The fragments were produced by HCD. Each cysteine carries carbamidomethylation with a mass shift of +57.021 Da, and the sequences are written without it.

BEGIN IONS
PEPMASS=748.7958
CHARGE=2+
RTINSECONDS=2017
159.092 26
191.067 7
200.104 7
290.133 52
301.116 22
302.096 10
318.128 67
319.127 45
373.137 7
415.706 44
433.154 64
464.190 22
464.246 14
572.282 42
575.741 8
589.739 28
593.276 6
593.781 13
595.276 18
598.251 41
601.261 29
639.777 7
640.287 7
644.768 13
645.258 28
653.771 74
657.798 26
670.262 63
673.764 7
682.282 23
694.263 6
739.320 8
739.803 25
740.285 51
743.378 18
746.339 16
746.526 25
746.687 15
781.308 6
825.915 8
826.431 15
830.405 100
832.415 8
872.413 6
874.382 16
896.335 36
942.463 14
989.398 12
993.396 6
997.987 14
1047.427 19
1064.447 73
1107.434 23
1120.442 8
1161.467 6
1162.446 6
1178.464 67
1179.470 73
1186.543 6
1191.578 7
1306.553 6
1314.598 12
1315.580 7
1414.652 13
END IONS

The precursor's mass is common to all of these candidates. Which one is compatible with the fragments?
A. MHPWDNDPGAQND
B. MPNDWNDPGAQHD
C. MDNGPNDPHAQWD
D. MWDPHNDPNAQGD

The answer is MWDPHNDPNAQGD, option D. Matches among the b and y ions: 5 for A, 1 for B, 1 for C and 16 for D.

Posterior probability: 0.99
Fragment annotation: 191.067 -> y2, 319.127 -> y3, 601.261 -> y6, 1064.447 -> y10, 1179.470 -> y11, 318.128 -> b2, 433.154 -> b3, 781.308 -> b6, 896.335 -> b7, 993.396 -> b8, 1107.434 -> b9, 1178.464 -> b10, 589.739 -> b10(2+), 1306.553 -> b11, 653.771 -> b11(2+), 682.282 -> b12(2+), 301.116 -> y3-18, 302.096 -> y3-17, 373.137 -> y4-17, 1047.427 -> y10-17, 1161.467 -> y11-18, 1162.446 -> y11-17, 644.768 -> b11-18(2+), 645.258 -> b11-17(2+), 673.764 -> b12-17(2+), 290.133 -> a2, 739.803 -> precursor-18(2+), 740.285 -> precursor-17(2+), 200.104 -> AQ internal, 464.190 -> DPHN internal, 159.092 -> W immonium